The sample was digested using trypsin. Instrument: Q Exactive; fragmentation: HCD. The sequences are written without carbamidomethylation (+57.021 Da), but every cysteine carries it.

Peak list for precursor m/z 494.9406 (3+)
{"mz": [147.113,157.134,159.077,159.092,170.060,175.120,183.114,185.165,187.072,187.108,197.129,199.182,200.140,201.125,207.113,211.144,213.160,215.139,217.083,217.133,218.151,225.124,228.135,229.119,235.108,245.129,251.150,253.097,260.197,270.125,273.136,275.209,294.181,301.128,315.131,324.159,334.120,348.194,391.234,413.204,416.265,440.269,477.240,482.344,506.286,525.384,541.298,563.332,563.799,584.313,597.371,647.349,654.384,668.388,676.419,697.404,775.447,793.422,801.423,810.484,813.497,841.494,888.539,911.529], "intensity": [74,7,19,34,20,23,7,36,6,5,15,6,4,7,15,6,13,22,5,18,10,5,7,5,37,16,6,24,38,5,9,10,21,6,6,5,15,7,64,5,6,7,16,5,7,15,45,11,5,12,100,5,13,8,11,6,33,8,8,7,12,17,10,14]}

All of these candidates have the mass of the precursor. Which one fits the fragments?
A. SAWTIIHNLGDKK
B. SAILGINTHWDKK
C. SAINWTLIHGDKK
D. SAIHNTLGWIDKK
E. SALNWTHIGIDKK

SAINWTLIHGDKK, choice C. The matched b and y ions number 3 for A, 3 for B, 7 for C, 3 for D and 5 for E.

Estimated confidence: firm, 99%
Explained peaks:
147.113: y1+
159.077: b2+
159.092: imm(W)
187.108: y3-NH3++
275.209: y2+
584.313: y5+
697.404: y6+
810.484: y7+
911.529: y8+